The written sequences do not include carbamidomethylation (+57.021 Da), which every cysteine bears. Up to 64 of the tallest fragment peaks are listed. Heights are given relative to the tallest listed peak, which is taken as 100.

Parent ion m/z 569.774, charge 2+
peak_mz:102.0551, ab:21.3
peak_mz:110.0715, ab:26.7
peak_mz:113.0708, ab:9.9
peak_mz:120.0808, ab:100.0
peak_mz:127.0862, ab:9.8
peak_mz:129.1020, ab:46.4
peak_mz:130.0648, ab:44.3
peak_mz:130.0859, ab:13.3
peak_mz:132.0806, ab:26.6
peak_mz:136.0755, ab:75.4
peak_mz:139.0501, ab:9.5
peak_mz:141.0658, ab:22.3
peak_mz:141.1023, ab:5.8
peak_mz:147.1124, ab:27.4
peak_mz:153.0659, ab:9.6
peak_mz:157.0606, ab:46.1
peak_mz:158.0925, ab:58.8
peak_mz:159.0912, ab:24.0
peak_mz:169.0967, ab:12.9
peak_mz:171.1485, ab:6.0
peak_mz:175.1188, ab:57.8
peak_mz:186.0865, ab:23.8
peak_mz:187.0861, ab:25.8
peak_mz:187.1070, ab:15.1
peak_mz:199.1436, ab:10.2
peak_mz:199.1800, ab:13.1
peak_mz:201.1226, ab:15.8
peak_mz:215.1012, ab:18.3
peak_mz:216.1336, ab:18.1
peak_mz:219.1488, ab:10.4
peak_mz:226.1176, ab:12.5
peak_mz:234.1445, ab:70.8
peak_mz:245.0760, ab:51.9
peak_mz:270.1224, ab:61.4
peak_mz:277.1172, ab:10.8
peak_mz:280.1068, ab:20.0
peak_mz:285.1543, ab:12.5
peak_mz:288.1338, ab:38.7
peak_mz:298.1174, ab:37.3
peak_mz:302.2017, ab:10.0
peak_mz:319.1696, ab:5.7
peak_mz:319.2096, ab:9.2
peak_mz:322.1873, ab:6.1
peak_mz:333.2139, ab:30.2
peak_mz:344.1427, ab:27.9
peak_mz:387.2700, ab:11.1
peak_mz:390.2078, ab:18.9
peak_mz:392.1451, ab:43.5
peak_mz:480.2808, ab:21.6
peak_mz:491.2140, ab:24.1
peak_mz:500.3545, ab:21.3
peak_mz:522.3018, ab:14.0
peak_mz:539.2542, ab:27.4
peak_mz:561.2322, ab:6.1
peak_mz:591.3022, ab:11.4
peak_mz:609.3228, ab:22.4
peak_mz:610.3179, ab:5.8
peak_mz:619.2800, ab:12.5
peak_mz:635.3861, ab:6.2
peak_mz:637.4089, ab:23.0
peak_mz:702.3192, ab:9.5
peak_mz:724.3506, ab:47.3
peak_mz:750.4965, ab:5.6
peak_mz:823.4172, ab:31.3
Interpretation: EWVDEFVSK
Chance of being right: 99%
Intensity explained: 41%
Bond coverage: 7 of 8
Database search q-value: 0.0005
Ion assignments: 102.0551 (a1); 120.0808 (immonium F); 129.1020 (y1-H2O); 130.0859 (y1-NH3); 147.1124 (y1); 159.0912 (immonium W); 216.1336 (y2-H2O); 234.1445 (y2); 288.1338 (a2); 298.1174 (b2-H2O); 333.2139 (y3); 344.1427 (VDE internal); 392.1451 (DEF internal); 480.2808 (y4); 491.2140 (VDEF internal); 609.3228 (y5); 724.3506 (y6); 823.4172 (y7)

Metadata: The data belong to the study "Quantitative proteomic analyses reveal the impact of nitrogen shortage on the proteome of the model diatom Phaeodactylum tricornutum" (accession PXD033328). Organism of origin: Phaeodactylum tricornutum. The study provides a reference proteome of the model diatom Phaeodactylum tricornutum under nitrogen shortage. Cells were grown for 7 days in triplicate flasks in nitrogen-rich (10N10P) or nitrate-free (00N10P) artificial seawater medium, and proteomes were compared by label-free quantitative proteomics. Recorded for this sample: strain: Pt1 CCMP2561; material: cells; time: 7 days. For digestion, trypsin was used. Setup: Q Exactive HF, HCD.